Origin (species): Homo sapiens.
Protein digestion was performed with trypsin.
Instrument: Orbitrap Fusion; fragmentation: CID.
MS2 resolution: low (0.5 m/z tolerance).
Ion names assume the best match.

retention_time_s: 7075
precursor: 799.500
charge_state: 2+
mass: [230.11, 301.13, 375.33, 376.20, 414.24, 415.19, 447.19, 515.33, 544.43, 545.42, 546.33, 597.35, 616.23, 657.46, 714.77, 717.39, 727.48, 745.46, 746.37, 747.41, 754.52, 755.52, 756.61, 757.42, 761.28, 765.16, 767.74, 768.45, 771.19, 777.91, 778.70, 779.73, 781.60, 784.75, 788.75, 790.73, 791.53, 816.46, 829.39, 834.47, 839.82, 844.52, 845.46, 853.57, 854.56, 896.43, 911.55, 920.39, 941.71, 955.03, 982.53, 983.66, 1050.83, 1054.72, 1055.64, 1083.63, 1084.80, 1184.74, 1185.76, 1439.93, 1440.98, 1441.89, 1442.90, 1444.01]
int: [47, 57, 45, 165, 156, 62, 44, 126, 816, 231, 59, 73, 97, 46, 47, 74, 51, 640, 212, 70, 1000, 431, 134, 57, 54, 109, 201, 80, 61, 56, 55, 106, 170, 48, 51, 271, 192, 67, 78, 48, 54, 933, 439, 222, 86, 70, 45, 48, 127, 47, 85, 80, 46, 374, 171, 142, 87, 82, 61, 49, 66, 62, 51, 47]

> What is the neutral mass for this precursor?
The value is 1596.985 Da, the product of (m/z − 1.00728) and 2.

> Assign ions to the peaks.
376.20 = y1, 447.19 = y2, 544.43 = y3, 657.46 = y4, 754.52 = y5, 853.57 = y6, 982.53 = y7, 1083.63 = y8, 1184.74 = y9, 301.13 = b1, 414.24 = b2, 515.33 = b3, 616.23 = b4, 745.46 = b5, 844.52 = b6, 941.71 = b7, 1054.72 = b8, 727.48 = b5-H2O, 717.39 = a5, 816.46 = a6, 790.73 = precursor-H2O++, 545.42 = y3 iso1, 746.37 = b5 iso1, 755.52 = y5 iso1, 845.46 = b6 iso1, 854.56 = y6 iso1, 1055.64 = b8 iso1, 1084.80 = y8 iso1, 1185.76 = y9 iso1

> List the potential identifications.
{"[+229.1629]-ALTTEVPIPAK[+229.1629]": 0.99}

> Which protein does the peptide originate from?
Isoform 4 of Host cell factor 1 (HCFC1, P51610-4), residues 1511 to 1521.

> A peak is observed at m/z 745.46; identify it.
The peak at m/z 745.46 belongs to b5, i.e. the first 5 residues (ALTTE), charge 1+.

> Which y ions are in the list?
y1, y2, y3, y4, y5, y6, y7, y8 and y9.